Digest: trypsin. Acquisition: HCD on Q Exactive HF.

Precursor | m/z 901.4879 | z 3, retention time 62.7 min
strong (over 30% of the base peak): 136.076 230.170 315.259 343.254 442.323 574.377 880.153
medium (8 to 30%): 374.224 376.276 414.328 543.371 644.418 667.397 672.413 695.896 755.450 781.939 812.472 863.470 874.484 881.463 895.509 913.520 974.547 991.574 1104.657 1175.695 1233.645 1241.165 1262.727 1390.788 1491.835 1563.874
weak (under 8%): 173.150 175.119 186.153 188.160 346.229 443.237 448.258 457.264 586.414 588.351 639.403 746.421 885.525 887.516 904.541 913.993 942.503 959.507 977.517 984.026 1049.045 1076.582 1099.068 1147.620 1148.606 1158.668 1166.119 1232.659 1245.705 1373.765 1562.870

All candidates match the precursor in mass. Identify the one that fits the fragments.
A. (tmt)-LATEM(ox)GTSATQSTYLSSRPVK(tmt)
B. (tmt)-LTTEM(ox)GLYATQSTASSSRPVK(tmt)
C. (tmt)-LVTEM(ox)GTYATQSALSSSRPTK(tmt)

The answer is C. b and y ions matched to peaks: 2 for A, 2 for B and 22 for C.

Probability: 0.99
Marked peaks: 136.076: imm. Y; 230.170: intact tag; 315.259: a1; 343.254: b1; 376.276: y1; 414.328: a2; 442.323: b2; 543.371: b3; 574.377: y3; 588.351: y9^2; 644.418: a4; 672.413: b4; 695.896: y11^2; 746.421: y12^2; 755.450: b5-CH4SO; 781.939: y13^2; 812.472: b6-CH4SO; 863.470: y14^2; 880.153: precursor-CH4SO^3; 887.516: y6-NH3; 904.541: y6; 913.520: b7-CH4SO; 913.993: y15^2; 942.503: y16^2; 959.507: b7-H2O; 974.547: y7-NH3; 977.517: b7; 991.574: y7; 1076.582: b8-CH4SO; 1104.657: y8; 1147.620: b9-CH4SO; 1158.668: y9-NH3; 1175.695: y9; 1245.705: y10-NH3; 1262.727: y10; 1373.765: y11-NH3; 1390.788: y11; 1491.835: y12; 1562.870: y13; 1563.874: y13 isotope